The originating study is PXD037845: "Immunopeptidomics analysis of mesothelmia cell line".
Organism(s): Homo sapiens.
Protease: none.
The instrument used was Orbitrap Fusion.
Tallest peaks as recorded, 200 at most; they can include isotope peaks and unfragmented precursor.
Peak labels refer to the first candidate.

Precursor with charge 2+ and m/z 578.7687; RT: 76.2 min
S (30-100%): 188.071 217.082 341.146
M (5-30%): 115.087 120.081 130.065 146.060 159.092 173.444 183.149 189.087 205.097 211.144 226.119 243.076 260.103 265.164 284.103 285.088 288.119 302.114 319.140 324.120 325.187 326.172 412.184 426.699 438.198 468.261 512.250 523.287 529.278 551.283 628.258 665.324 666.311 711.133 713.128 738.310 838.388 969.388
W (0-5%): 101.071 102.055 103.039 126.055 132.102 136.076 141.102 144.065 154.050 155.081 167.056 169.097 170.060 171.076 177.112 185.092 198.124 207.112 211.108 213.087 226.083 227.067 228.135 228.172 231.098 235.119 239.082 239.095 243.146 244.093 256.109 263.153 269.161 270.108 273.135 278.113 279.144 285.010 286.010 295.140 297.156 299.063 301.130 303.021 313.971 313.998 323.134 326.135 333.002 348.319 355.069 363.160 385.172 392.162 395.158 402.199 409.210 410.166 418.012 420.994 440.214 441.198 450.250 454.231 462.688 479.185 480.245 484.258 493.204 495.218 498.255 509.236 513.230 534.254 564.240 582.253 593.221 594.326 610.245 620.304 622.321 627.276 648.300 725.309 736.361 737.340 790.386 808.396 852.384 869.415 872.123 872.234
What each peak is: 205.097: y1, 319.140: y2, 529.278: y4, 869.415: y7, 217.082: b2, 288.119: b3, 385.172: b4, 513.230: b5, 628.258: b6, 725.309: b7, 838.388: b8, 301.130: y2-H2O, 302.114: y2-NH3, 512.250: y4-NH3, 627.276: y5-NH3, 852.384: y7-NH3, 270.108: b3-H2O, 495.218: b5-H2O, 610.245: b6-H2O, 189.087: a2, 297.156: internal-APQ, 325.187: internal-PLN, 326.172: internal-DPL, 341.146: internal-PQD, 412.184: internal-APQD, 438.198: internal-PQDP, 440.214: internal-DPLN, 454.231: internal-QDPL, 551.283: internal-PQDPL, 665.324: internal-PQDPLN, 101.071: imm Q, 102.055: imm E, 159.092: imm W
Call: SEAPQDPLNW
Confidence: confident
Mods: none
Chemical formula: C51H73N13O18
Precursor mass error: +2.8 ppm
Matched intensity: 52%
Bond coverage: 8 of 9
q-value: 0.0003